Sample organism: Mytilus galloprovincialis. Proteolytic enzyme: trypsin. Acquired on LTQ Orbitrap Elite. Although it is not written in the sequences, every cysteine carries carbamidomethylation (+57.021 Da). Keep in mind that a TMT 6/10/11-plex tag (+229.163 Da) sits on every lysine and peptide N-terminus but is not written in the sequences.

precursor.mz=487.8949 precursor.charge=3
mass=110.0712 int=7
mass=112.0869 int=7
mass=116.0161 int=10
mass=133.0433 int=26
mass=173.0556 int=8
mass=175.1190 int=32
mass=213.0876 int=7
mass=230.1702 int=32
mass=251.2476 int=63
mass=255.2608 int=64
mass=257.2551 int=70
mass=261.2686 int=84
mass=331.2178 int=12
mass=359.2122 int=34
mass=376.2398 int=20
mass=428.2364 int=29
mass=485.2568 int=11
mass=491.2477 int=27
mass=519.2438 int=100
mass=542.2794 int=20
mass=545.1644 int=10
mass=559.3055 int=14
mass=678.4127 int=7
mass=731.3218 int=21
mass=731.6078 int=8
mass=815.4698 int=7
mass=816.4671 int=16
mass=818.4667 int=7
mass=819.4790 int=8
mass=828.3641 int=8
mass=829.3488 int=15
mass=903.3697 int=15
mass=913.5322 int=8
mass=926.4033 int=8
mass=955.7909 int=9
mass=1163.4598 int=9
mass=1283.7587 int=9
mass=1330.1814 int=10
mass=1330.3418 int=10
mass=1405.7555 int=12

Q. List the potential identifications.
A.
  ECPDGDGGGGRR: high

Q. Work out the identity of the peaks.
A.
* 519.2438 = b2
* 359.2122 = b1
* 175.1190 = y1
* 230.1702 = tag ion
* 428.2364 = y4-17
* 491.2477 = a2
* 133.0433 = immonium C(cam)
* 731.3218 = b4
* 542.2794 = y6-17
* 903.3697 = b6
* 829.3488 = y9-17
* 559.3055 = y6
* 331.2178 = y2
* 485.2568 = y5-17
* 926.4033 = y10-17
* 828.3641 = y9-18
* 112.0869 = immonium R-17